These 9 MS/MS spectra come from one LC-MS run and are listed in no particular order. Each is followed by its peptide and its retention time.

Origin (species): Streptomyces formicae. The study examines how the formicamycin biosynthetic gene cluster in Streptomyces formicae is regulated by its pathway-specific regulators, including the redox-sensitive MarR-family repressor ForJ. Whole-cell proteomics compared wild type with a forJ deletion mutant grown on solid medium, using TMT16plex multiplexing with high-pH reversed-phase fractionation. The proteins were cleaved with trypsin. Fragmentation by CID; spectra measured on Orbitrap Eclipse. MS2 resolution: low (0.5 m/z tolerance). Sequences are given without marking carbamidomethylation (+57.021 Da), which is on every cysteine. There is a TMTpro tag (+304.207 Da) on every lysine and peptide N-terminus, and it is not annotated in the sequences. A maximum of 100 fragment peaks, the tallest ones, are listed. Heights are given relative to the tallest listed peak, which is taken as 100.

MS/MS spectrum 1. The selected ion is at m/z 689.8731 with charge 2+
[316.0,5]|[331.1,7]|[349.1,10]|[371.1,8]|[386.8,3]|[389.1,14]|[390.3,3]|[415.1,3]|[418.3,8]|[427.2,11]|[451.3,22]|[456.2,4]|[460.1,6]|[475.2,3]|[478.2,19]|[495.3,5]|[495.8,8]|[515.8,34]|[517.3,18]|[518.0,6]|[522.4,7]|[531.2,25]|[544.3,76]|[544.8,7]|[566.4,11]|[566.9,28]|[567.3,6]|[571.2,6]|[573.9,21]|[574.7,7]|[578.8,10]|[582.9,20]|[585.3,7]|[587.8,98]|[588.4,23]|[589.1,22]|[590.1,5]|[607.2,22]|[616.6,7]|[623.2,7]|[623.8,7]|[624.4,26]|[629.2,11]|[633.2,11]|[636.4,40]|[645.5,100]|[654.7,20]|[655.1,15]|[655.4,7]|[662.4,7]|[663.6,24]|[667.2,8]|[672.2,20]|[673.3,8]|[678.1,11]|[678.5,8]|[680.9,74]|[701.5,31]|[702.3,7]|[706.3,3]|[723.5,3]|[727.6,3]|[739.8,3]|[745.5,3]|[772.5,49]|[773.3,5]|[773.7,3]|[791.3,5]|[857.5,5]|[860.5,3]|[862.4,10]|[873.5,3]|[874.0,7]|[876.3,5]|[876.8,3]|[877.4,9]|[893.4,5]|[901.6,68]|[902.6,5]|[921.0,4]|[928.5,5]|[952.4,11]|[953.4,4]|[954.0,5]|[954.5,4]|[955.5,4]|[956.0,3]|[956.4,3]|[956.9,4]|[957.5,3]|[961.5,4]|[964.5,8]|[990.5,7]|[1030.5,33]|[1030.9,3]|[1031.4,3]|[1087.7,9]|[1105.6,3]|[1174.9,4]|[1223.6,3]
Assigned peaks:
331.1,y4-H2O+
349.1,y4+
418.3,b1+
460.1,y5-H2O+
478.2,y5+
517.3,b2+
588.4,b3+
607.2,y6+
680.9,parent-H2O++
701.5,b4+
702.3,b4+ isotope
772.5,b5+
791.3,y8+
862.4,y9+
901.6,b6+
902.6,b6+ isotope
961.5,y10+
1030.5,b7+
1087.7,b8+
Putative IDs:
  LVALAEEGSDA (99%)
Recorded at 78.4 min

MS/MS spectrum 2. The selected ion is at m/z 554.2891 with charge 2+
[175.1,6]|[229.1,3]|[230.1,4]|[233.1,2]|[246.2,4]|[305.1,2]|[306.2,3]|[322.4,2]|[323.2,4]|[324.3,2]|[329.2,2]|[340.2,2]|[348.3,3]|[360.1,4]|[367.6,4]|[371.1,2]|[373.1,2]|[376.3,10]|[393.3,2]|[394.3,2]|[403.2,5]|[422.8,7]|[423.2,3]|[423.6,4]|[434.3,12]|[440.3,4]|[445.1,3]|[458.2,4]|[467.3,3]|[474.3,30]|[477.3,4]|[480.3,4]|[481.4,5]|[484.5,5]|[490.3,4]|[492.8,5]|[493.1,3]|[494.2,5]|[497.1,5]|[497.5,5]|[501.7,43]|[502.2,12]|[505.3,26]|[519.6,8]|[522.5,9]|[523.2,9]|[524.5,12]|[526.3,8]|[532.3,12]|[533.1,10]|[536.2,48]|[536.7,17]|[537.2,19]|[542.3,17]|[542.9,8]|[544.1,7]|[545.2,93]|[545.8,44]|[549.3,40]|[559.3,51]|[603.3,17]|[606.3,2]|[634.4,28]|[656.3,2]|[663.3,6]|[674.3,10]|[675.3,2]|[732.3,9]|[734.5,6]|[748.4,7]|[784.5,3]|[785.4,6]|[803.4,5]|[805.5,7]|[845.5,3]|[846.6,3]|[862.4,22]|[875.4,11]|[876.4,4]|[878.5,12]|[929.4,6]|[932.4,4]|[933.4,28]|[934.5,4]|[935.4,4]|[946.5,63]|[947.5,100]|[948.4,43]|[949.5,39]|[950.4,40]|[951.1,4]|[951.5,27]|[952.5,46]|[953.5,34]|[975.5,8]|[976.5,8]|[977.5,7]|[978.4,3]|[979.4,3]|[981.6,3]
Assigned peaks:
175.1,y1+
229.1,y2-NH3+
246.2,y2+
348.3,a1+
360.1,y4+
376.3,b1+
474.3,y5+
477.3,a2+
505.3,b2+
545.2,parent-H2O++
603.3,y6+
606.3,a3+
634.4,b3+
732.3,y7+
748.4,b4+
805.5,b5+
845.5,b6-NH3+
862.4,b6+
933.4,b7+
934.5,b7+ isotope
Putative IDs:
  AEENGGAR (99%)
Recorded at 24.1 min

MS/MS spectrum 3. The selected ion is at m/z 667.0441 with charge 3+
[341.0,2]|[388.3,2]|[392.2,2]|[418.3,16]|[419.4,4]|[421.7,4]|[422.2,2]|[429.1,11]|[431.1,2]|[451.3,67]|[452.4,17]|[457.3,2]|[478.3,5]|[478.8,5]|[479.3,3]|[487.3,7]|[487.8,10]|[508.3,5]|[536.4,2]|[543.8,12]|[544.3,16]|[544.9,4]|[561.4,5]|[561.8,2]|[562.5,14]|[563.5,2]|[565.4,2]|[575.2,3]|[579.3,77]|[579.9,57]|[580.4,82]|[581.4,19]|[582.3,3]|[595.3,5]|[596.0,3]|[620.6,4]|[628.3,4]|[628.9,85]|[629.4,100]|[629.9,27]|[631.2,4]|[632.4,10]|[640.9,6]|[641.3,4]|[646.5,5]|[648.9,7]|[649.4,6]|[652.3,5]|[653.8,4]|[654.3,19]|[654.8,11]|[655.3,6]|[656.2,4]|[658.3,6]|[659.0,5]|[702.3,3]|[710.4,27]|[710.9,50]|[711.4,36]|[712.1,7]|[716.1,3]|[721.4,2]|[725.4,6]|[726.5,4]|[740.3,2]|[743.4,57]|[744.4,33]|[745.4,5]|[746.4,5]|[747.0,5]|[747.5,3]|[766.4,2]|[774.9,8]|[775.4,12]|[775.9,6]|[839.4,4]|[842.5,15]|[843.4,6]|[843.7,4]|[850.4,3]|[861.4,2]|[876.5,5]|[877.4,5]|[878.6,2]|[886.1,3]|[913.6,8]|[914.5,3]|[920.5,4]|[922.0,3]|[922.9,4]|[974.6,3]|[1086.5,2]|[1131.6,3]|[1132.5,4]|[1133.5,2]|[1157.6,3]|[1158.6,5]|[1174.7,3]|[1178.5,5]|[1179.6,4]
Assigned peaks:
418.3,b1+
419.4,b1+ isotope
451.3,y1+
452.4,y1+ isotope
543.8,b7++
562.5,y7++
579.3,b8++
580.4,y2+
581.4,y2+ isotope
628.9,b9++
710.4,b10++
725.4,y3-H2O+
743.4,y3+
744.4,y3+ isotope
775.4,b11++
842.5,y4+
843.4,y4+ isotope
876.5,b5+
913.6,y5+
914.5,y5+ isotope
1086.5,b7+
1157.6,b8+
Putative IDs:
  LPSCNPLAVYEK (99%)
Recorded at 81.7 min

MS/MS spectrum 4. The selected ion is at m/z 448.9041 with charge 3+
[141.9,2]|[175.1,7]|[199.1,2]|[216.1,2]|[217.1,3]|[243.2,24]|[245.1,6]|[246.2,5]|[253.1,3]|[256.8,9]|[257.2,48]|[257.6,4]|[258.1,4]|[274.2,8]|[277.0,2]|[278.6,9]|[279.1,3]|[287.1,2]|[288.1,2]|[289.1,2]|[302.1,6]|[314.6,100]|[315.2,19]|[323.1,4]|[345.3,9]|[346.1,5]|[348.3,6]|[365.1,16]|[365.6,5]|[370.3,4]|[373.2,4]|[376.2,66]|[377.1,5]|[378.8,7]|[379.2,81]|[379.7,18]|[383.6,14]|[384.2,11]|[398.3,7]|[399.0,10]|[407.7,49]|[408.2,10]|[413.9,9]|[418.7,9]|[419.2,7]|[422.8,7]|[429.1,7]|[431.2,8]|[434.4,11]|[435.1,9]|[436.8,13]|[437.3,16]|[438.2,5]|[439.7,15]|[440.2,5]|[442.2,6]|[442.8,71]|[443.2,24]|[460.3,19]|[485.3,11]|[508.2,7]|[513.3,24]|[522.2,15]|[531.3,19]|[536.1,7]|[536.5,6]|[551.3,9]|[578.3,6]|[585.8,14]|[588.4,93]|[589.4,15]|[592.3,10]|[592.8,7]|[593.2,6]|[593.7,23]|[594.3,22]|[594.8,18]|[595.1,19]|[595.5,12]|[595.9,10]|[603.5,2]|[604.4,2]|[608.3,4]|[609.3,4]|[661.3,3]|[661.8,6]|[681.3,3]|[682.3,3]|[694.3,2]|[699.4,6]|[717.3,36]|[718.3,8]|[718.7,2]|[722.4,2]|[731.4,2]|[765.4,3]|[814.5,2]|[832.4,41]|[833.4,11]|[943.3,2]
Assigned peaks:
175.1,y1+
257.2,b2++ or y2-NH3+
274.2,y2+
314.6,b3++
348.3,a1+
376.2,b1+
377.1,b1+ isotope
379.2,b4++
407.7,b5++
434.4,b6-H2O++
442.2,y3-H2O+
442.8,parent-H2O+++
460.3,y3+
485.3,a2+ or y8++
513.3,b2+
531.3,y4+
585.8,b8++
588.4,y5+
589.4,y5+ isotope
717.3,y6+
718.3,y6+ isotope
832.4,y7+
833.4,y7+ isotope
Putative IDs:
  AHDEGAWVR (99%)
Recorded at 42.8 min

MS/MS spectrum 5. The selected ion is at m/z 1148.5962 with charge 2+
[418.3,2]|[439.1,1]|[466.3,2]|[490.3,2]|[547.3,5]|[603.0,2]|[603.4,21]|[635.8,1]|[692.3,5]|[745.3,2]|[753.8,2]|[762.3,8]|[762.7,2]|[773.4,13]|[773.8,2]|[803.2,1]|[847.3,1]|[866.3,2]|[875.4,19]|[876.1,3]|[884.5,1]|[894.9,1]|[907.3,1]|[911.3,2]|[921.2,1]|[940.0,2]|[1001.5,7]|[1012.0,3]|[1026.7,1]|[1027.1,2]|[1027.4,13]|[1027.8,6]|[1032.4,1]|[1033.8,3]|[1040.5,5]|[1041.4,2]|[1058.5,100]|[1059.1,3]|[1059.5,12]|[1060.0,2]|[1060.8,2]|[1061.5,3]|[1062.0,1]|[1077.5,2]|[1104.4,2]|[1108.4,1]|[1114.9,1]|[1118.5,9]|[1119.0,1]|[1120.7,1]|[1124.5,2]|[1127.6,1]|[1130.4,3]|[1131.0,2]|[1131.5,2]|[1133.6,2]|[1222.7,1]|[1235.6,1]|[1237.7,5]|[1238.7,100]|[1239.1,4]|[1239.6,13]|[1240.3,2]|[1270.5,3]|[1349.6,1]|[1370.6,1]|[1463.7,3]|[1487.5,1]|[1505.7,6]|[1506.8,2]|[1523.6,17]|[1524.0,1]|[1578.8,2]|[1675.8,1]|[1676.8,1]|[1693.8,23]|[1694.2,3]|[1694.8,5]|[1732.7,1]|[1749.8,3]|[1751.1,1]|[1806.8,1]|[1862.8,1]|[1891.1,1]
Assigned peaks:
418.3,b1+
490.3,y4+
547.3,b2+
603.4,y5+
762.3,y13++
773.4,b4+
875.4,y15++
1001.5,y8+
1012.0,b15++
1040.5,y9-H2O+
1058.5,y9+
1061.5,b16++
1238.7,b8+
1270.5,y11+
1505.7,y13-H2O+
1506.8,y13-H2O+ isotope
1523.6,y13+
1578.8,b11+
1693.8,b12+
1749.8,y15+
Putative IDs:
  LEPEPRPDGPWDISEVR (99%)
Recorded at 73.0 min

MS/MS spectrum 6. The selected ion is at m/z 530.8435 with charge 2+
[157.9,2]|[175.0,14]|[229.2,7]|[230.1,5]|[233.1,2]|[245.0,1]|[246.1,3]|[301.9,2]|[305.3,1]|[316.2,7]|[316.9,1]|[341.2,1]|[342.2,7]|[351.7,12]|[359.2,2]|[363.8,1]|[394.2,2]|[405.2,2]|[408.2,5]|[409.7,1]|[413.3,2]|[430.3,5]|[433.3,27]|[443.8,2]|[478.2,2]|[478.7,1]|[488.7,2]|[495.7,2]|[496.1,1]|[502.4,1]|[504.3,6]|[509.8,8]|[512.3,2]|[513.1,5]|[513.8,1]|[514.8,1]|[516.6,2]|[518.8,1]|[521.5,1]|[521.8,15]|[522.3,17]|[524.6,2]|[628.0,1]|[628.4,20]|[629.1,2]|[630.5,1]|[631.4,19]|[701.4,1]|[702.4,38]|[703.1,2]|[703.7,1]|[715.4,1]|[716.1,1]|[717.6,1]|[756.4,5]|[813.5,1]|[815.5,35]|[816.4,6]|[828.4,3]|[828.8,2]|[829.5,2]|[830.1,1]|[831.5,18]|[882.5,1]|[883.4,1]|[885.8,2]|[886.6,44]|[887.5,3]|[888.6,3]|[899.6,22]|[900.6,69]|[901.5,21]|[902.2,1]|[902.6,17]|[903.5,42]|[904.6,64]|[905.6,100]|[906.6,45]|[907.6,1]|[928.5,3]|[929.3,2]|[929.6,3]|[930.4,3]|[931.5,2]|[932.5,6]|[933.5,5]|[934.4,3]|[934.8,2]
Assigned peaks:
175.0,y1+
229.2,y2-NH3+
246.1,y2+
342.2,y3-NH3+
413.3,y4-NH3+
430.3,y4+
433.3,b1+
504.3,a2+
512.3,y5-NH3+
521.8,parent-H2O++
628.4,y6+
631.4,b3+
702.4,b4+
815.5,b5+
816.4,b5+ isotope
886.6,b6+
887.5,b6+ isotope
Putative IDs:
  QVVAIAR (99%)
Recorded at 52.9 min

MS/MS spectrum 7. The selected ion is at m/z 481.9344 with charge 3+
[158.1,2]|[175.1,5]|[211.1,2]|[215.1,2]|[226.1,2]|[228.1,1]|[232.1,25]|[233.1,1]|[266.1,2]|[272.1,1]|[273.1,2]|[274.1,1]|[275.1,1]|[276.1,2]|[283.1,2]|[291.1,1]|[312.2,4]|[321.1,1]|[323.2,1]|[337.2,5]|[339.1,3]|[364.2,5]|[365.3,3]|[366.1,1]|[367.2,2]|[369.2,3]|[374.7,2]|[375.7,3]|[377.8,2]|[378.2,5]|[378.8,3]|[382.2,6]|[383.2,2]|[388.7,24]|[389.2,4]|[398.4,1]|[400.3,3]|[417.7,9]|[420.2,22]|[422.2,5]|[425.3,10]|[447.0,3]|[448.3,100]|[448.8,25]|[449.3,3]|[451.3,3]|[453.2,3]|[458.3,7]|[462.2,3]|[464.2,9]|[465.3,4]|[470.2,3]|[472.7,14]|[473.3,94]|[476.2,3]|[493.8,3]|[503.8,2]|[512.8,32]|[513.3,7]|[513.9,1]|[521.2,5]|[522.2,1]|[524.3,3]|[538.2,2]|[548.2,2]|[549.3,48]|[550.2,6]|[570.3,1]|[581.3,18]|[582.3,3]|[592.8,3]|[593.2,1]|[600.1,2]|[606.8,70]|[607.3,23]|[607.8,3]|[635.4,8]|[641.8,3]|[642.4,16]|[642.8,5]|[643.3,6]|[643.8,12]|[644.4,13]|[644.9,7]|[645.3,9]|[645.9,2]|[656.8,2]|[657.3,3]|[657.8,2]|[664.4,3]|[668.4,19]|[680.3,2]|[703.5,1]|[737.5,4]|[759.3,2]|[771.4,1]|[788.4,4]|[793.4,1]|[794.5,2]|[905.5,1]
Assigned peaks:
158.1,y1-NH3+
175.1,y1+
215.1,y2-NH3+
232.1,y2+
388.7,b4++
420.2,b1+
448.3,y8++
458.3,y4+
493.8,b6++
512.8,y9++
549.3,b2+
550.2,b2+ isotope
606.8,b8++
635.4,b9++
668.4,y6+
Putative IDs:
  DEARPLPEGR (95%)
Recorded at 37.4 min

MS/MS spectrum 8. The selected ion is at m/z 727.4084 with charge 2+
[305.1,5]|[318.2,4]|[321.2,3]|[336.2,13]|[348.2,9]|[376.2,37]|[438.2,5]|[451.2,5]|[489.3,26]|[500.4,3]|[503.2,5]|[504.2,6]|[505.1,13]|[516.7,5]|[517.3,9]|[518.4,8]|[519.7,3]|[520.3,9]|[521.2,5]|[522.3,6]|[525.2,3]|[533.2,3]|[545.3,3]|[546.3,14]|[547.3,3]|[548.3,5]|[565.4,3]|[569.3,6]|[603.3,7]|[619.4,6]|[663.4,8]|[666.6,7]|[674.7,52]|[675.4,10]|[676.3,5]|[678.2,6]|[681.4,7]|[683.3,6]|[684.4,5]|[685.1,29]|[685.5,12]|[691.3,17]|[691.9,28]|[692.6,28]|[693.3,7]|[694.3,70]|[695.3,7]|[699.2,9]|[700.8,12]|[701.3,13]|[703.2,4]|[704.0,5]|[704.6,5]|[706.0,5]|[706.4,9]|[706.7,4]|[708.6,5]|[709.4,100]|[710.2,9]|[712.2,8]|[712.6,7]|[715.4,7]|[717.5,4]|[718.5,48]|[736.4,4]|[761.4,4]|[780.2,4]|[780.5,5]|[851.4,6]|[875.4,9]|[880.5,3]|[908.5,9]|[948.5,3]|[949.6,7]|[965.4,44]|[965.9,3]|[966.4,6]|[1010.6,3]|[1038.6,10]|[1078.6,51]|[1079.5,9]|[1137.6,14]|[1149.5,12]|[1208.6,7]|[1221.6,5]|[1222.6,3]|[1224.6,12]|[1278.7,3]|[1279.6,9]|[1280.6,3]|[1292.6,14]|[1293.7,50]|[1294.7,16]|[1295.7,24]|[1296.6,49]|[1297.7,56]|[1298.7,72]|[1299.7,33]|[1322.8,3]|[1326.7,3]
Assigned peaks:
348.2,a1+
376.2,b1+
489.3,b2+
546.3,b3+
547.3,b3+ isotope
603.3,b4+
619.4,y6-NH3+
693.3,y7+
718.5,parent-H2O++
761.4,b6+
851.4,y9+
875.4,b8+
908.5,y10+
948.5,y11-NH3+
965.4,y11+
1038.6,b9+
1078.6,y12+
1079.5,y12+ isotope
1137.6,b10+
1208.6,b11+
1279.6,b12+
1280.6,b12+ isotope
Putative IDs:
  ALGGASGGYVAAR (99%)
Recorded at 52.9 min

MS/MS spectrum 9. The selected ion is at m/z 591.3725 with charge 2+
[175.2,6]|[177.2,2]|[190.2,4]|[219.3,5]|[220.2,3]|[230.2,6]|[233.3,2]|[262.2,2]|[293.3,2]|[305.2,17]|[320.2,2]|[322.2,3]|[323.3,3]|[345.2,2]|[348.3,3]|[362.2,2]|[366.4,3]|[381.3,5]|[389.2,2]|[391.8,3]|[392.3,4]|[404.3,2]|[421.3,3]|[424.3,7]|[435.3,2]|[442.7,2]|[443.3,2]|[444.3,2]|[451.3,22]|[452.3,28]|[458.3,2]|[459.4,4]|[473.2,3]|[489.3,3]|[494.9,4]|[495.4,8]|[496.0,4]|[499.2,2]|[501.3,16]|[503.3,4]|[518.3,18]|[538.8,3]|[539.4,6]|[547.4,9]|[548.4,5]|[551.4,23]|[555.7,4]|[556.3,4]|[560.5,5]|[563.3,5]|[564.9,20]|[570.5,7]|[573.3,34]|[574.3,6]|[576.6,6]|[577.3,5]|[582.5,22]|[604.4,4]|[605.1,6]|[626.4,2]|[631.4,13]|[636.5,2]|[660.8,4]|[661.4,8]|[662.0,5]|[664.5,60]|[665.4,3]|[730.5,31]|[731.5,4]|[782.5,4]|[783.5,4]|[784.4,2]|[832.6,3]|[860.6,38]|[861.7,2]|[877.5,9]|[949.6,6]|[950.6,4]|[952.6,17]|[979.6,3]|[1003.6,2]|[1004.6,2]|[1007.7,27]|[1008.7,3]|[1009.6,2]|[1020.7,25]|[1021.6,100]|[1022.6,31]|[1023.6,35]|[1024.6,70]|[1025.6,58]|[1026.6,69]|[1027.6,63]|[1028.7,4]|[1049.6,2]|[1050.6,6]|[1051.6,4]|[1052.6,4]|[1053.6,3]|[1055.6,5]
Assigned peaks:
175.2,y1+
305.2,y2-NH3+
322.2,y2+
404.3,y3-NH3+
421.3,y3+
424.3,a1+
452.3,b1+
501.3,y4-NH3+
518.3,y4+
551.4,b2+
582.5,parent-H2O++
631.4,y5+
636.5,a3+
664.5,b3+
665.4,b3+ isotope
730.5,y6+
731.5,y6+ isotope
860.6,b5+
861.7,b5+ isotope
1007.7,b6+
1008.7,b6+ isotope
Putative IDs:
  FVLPVFR (99%)
Recorded at 97.8 min